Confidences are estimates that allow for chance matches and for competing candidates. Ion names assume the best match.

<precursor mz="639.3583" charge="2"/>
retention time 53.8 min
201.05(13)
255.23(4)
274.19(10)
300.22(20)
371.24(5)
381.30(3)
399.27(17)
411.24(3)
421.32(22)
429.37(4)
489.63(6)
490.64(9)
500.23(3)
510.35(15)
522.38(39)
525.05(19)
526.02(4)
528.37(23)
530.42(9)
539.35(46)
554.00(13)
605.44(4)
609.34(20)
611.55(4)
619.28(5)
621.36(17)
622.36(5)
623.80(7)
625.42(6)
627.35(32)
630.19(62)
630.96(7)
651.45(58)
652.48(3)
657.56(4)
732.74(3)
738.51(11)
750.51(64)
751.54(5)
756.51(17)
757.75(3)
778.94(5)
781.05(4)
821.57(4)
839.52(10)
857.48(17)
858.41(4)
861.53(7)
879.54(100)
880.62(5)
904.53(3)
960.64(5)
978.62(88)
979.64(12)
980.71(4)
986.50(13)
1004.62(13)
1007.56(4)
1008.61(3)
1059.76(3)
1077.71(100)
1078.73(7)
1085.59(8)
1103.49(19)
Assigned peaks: 274.19 y2; 421.32 y3; 522.38 y4; 651.45 y5; 750.51 y6; 879.54 y7; 978.62 y8; 1077.71 y9; 539.35 y9++; 201.05 b2; 300.22 b3; 399.27 b4; 528.37 b5; 627.35 b6; 756.51 b7; 857.48 b8; 1004.62 b9; 861.53 y7-H2O; 960.64 y8-H2O; 1059.76 y9-H2O; 530.42 y9-H2O++; 381.30 b4-H2O; 510.35 b5-H2O; 609.34 b6-H2O; 738.51 b7-H2O; 839.52 b8-H2O; 986.50 b9-H2O; 1085.59 b10-H2O; 371.24 a4; 630.19 prec-H2O++; 652.48 y5 isotope; 751.54 y6 isotope; 858.41 b8 isotope; 880.62 y7 isotope; 979.64 y8 isotope; 1078.73 y9 isotope
Proposed peptides:
#1 TVVVEVETFVR, 0.99
Molecular formula: C58H96N14O18
Mass error: -0.5 ppm
Share of listed intensity explained: 83%
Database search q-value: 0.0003
Residues the ladder does not order: T1-V2, V10-R11

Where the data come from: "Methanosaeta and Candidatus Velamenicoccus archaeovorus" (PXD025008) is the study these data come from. Experimental condition: run type: fraction series; organism: Methanosaeta and Candidatus Velamenicoccus archaeovorus (enrichment culture); material: cells; medium: methanogenic medium with limonene as carbon source; extract: 10 000 S pellet (10kS cells); fraction: gel slice 10. Enzymatic digestion was performed using trypsin. The spectra come from LTQ Orbitrap Velos, and fragmentation was by CID. Fragments were measured at unit resolution, so match them within 0.5 m/z.